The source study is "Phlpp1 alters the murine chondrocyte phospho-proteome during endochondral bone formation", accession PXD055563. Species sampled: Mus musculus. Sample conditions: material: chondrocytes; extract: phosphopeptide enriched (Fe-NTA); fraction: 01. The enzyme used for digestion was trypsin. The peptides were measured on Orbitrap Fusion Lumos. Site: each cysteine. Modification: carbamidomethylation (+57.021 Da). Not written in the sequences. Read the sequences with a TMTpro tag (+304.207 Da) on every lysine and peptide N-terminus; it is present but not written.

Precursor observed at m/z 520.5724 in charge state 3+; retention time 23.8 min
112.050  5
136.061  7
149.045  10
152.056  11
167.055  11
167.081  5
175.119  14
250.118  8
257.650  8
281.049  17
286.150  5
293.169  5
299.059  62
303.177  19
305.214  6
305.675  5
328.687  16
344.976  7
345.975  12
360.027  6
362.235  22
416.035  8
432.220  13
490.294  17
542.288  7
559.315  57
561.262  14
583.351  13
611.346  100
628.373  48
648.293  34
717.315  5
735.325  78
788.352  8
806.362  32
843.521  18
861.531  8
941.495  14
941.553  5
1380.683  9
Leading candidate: GQS(+79.97)PASSEEQR
How sure: 99%
Lower-ranked matches: none
Chemical formula: C53[13C]7H100N17[15N]2O27P
Calculated mass: 1558.6949 Da
Backbone bonds with an ion: 9 of 10
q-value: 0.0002
Source protein: DNA-directed RNA polymerase II subunit GRINL1A (Polr2m, Q6P6I6)
Species: Mus musculus
Residues the ladder does not order: S3-P4
Fragment assignments: [(175.119, "y1+"), (286.150, "y2-NH3+"), (303.177, "y2+"), (305.214, "cleaved tag"), (362.235, "b1+"), (432.220, "y3+"), (490.294, "b2+"), (559.315, "b3-H3PO4+"), (561.262, "y4+"), (648.293, "y5+"), (717.315, "y6-H2O+"), (735.325, "y6+"), (788.352, "y7-H2O+"), (806.362, "y7+")]